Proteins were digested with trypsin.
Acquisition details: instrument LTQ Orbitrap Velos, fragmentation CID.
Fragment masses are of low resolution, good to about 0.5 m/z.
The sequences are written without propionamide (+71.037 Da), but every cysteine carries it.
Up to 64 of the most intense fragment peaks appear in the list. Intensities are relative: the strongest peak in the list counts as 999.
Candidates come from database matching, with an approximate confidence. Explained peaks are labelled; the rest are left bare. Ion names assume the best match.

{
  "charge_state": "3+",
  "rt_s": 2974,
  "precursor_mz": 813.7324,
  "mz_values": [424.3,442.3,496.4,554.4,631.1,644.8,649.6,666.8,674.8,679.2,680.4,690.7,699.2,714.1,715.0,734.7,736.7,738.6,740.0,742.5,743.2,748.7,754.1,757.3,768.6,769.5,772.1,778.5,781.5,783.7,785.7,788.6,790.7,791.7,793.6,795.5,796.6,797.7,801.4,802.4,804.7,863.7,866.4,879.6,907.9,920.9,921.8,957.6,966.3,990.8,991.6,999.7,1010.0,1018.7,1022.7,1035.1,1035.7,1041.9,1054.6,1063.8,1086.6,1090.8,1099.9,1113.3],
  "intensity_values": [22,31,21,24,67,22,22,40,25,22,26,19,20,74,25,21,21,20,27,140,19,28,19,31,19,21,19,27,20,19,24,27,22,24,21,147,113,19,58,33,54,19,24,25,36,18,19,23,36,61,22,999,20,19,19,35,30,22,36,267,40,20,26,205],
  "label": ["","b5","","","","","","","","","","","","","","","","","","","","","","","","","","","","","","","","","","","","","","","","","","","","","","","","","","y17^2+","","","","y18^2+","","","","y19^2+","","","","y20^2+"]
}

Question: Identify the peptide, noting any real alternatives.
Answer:
* TLVGAPSPKDQQMEDQYFGSIK (confident)